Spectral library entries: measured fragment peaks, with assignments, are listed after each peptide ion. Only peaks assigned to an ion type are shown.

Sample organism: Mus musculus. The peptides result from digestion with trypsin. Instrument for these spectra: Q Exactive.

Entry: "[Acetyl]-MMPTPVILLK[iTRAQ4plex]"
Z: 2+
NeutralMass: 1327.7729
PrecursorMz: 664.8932
mz_array: [104.053,145.109,146.063,169.134,171.113,174.058,181.097,197.129,199.108,199.181,213.160,227.175,229.100,280.165,291.215,298.176,305.099,310.212,330.148,395.229,404.299,411.260,413.798,423.296,455.317,464.322,508.314,517.383,536.381,621.397,630.467,729.536,826.589,927.637,1006.679,1024.690]
intensity_array: [48,8,4,50,38,3,13,56,30,4,3,5,4,6,78,7,7,45,14,17,96,4,18,23,4,3,8,98,5,6,100,22,77,10,3,20]
ion: ["imm M","intact tag","a(1)","PV-CO internal","PT-CO internal","b(1)","PT-H2O internal","PV internal","PT internal","IL-CO internal","VI internal","IL internal","MP internal","TPV-H2O internal","y(1)","TPV internal","b(2)","PVI internal","MPT internal","PTPV internal","y(2)","TPVI internal","y(6) 2+","PVIL internal","y(7)-H2O 2+","y(7) 2+","PTPVI internal","y(3)","PVILL internal","PTPVIL internal","y(4)","y(5)","y(6)","y(7)","y(8)-H2O","y(8)"]
Reliability: 99%

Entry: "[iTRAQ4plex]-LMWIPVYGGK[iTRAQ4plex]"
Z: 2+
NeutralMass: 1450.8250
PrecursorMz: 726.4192
mz_array: [136.076,145.108,159.092,169.133,197.129,230.197,258.193,291.214,318.126,348.236,389.234,397.223,405.258,547.319,568.321,575.313,660.403,667.390,688.399,764.442,877.528]
intensity_array: [19,22,13,10,7,6,17,31,5,21,31,4,32,35,46,30,3,11,7,100,10]
ion: ["imm Y","intact tag","imm W","PV-CO internal","PV internal","a(1)","b(1)","y(1)","MW internal","y(2)","b(2)","WIP internal","y(3)","a(3)","y(4)","b(3)","a(4)","y(5)","b(4)","y(6)","y(7)"]
Reliability: 99%

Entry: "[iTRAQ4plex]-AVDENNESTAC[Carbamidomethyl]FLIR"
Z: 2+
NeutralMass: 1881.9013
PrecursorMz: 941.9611
mz_array: [112.087,120.081,133.043,145.109,158.092,175.119,188.151,216.146,271.177,287.220,288.204,315.214,401.289,430.240,559.288,916.414,967.506,1210.595,1324.643,1453.651]
intensity_array: [8,9,13,48,20,100,20,68,15,22,13,31,12,66,16,14,38,13,20,13]
ion: ["imm R-NH3","imm F","imm C(cam)","intact tag","y(1)-NH3","y(1)","a(1)","b(1)","y(2)-NH3","a(2)","y(2)","b(2)","y(3)","b(3)","b(4)","b(7)","y(8)","y(10)","y(11)","y(12)"]
Reliability: 99%

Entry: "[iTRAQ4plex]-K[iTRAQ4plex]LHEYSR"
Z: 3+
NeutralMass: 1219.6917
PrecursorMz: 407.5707
mz_array: [110.071,112.087,136.076,145.108,158.092,175.119,209.156,245.124,262.151,334.228,346.161,398.750,417.305,425.214,536.246,554.257,691.317,804.401]
intensity_array: [100,9,17,37,22,50,21,21,13,16,10,11,9,34,16,60,20,11]
ion: ["imm H","imm R-NH3","imm Y","intact tag","y(1)-NH3","y(1)","b(1) 2+","y(2)-NH3","y(2)","b(3) 2+","y(5) 2+","b(4) 2+","b(1)","y(3)","y(4)-H2O","y(4)","y(5)","y(6)"]
Reliability: 99%

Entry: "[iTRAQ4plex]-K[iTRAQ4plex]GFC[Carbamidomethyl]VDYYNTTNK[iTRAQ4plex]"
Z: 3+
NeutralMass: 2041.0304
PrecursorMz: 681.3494
mz_array: [133.043,136.076,145.108,216.098,278.114,291.215,311.202,375.133,388.231,391.217,405.258,417.306,440.751,488.296,498.265,506.306,579.797,589.343,593.402,607.354,621.397,703.385,704.370,721.397,753.432,781.428,852.503,867.433,880.498,884.460,995.523,1030.496,1047.523,1130.592,1158.586]
intensity_array: [2,38,8,2,3,21,6,2,5,24,19,2,7,2,100,18,6,2,6,14,6,3,8,15,4,4,3,4,4,6,28,2,2,3,4]
ion: ["imm C(cam)","imm Y","intact tag","NT internal","YN internal","y(1)","b(3) 2+","C[Carbamidomethyl]VD internal","y(2)-NH3","b(4) 2+","y(2)","b(1)","b(5) 2+","y(3)-H2O","b(6) 2+","y(3)","b(7) 2+","y(4)-H2O","a(3)","y(4)","b(3)","y(5)-H2O","y(5)-NH3","y(5)","a(4)","b(4)","a(5)","y(6)-NH3","b(5)","y(6)","b(6)","y(7)-NH3","y(7)","a(7)","b(7)"]
Reliability: 99%

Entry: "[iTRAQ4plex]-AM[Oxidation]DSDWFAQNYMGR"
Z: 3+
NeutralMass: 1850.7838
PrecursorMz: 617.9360
mz_array: [101.071,120.081,136.076,145.109,158.092,159.092,175.119,188.152,200.103,215.114,216.145,232.140,346.155,363.181,389.145,414.210,478.209,526.244,565.240,616.270,623.260,640.287,680.268,751.320,768.346,802.349,822.359,838.352,839.382,866.348,986.451]
intensity_array: [6,100,29,16,9,41,33,5,9,6,6,13,5,12,6,8,11,16,5,29,6,31,68,15,21,5,11,15,37,22,8]
ion: ["imm Q","imm F","imm Y","intact tag","y(1)-NH3","imm W","y(1)","a(1)","AQ internal","y(2)-NH3","b(1)","y(2)","y(3)-NH3","b(2)","SDW internal","b(3)-CH4SO","b(3)","y(4)","b(4)","b(5)-CH4SO","y(5)-NH3","y(5)","b(5)","y(6)-NH3","y(6)","b(6)-CH4SO","y(7)-NH3","a(6)","y(7)","b(6)","y(8)"]
Reliability: 99%